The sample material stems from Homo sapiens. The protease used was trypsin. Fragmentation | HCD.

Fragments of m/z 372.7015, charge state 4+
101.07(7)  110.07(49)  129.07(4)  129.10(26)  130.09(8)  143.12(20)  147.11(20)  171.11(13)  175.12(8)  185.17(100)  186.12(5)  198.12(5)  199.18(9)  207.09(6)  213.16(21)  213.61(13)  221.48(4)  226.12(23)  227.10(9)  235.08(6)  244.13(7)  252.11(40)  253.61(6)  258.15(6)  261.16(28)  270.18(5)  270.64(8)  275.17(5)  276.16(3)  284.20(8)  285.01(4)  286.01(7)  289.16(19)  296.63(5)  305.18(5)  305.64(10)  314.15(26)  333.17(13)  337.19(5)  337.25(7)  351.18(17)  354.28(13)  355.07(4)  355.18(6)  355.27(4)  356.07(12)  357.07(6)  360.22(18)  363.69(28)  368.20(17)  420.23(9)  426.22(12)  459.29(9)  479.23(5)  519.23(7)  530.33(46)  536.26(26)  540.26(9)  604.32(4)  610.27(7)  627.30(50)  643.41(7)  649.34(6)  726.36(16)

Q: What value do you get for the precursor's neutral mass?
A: 1486.777 Da = 4 × (m/z − 1.00728).

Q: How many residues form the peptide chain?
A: It contains 14 residues.

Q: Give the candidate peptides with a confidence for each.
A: HNVQGIIVSNHGGR
Reliability: 99%
Other contenders: n/a

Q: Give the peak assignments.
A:
immonium Q	101.07
immonium H	110.07
int. GI-CO	143.12
int. GI	171.11
y1+	175.12
int. IV-CO	185.17
int. IV	213.16
y4++	213.61
b2-NH3+	235.08
b2+	252.11
y5++	270.64
int. GII	284.20
y3+	289.16
y6-NH3++	305.64
y6++	314.15
b3-H2O+	333.17
y10+++	337.19
b3+	351.18
y7-NH3++	355.18
y7++	363.69
y8++	420.23
y4+	426.22
b4+	479.23
b5-NH3+	519.23
b5+	536.26
y5+	540.26
y6-NH3+	610.27
y6+	627.30
b6+	649.34
y7+	726.36

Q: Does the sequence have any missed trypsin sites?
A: No missed sites.

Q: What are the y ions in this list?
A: y1, y3, y4, y5, y6, y7, y8 and y10.

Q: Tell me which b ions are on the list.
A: b2, b3, b4, b5 and b6.